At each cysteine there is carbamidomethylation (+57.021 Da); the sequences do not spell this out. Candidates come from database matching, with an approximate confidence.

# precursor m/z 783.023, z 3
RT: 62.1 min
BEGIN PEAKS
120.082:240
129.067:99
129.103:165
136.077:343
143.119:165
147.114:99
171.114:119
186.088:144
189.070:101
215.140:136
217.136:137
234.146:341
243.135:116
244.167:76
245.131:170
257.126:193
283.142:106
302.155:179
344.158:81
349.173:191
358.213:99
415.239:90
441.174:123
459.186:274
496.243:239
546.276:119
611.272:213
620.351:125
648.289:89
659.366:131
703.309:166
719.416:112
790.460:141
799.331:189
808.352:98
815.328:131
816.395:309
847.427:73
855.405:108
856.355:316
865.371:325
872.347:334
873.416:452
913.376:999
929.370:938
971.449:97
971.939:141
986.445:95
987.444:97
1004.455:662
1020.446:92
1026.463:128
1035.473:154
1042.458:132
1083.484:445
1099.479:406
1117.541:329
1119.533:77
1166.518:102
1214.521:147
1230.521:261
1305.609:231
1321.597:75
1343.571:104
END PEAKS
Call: AGQSDPFLGMIM[Oxidation]GLGGGMDFDSK - 0.50 or AGQSDPFLGMIMGLGGGM[Oxidation]DFDSK - 0.50
The site of the modification is ambiguous.
Assigned peaks for the first candidate:
BEGIN PEAKS
120.082:240 [imm. F]
129.067:99 [b2]
129.103:165 [y1-H2O]
136.077:343 [unassigned]
143.119:165 [int. LG-CO]
147.114:99 [y1]
171.114:119 [int. LG]
186.088:144 [int. GQ]
189.070:101 [int. GM]
215.140:136 [unassigned]
217.136:137 [int. PF-CO]
234.146:341 [y2]
243.135:116 [unassigned]
244.167:76 [unassigned]
245.131:170 [int. PF]
257.126:193 [b3]
283.142:106 [unassigned]
302.155:179 [int. LGM]
344.158:81 [b4]
349.173:191 [y3]
358.213:99 [int. PFL]
415.239:90 [int. PFLG]
441.174:123 [b5-H2O]
459.186:274 [b5]
496.243:239 [y4]
546.276:119 [int. PFLGM]
611.272:213 [y5]
620.351:125 [unassigned]
648.289:89 [unassigned]
659.366:131 [int. PFLGMI]
703.309:166 [b7]
719.416:112 [unassigned]
790.460:141 [unassigned]
799.331:189 [y7]
808.352:98 [unassigned]
815.328:131 [unassigned]
816.395:309 [b8]
847.427:73 [unassigned]
855.405:108 [b9-H2O]
856.355:316 [y8]
865.371:325 [unassigned]
872.347:334 [unassigned]
873.416:452 [b9]
913.376:999 [y9]
929.370:938 [unassigned]
971.449:97 [unassigned]
971.939:141 [unassigned]
986.445:95 [b10-H2O]
987.444:97 [b10-H2O+i]
1004.455:662 [b10]
1020.446:92 [unassigned]
1026.463:128 [y10]
1035.473:154 [unassigned]
1042.458:132 [unassigned]
1083.484:445 [y11]
1099.479:406 [unassigned]
1117.541:329 [b11]
1119.533:77 [unassigned]
1166.518:102 [y12-CH4SO]
1214.521:147 [unassigned]
1230.521:261 [y12]
1305.609:231 [unassigned]
1321.597:75 [b13]
1343.571:104 [unassigned]
END PEAKS

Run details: The analysed material came from Homo sapiens. Proteins were cut into peptides with trypsin. How were the ions fragmented? By HCD.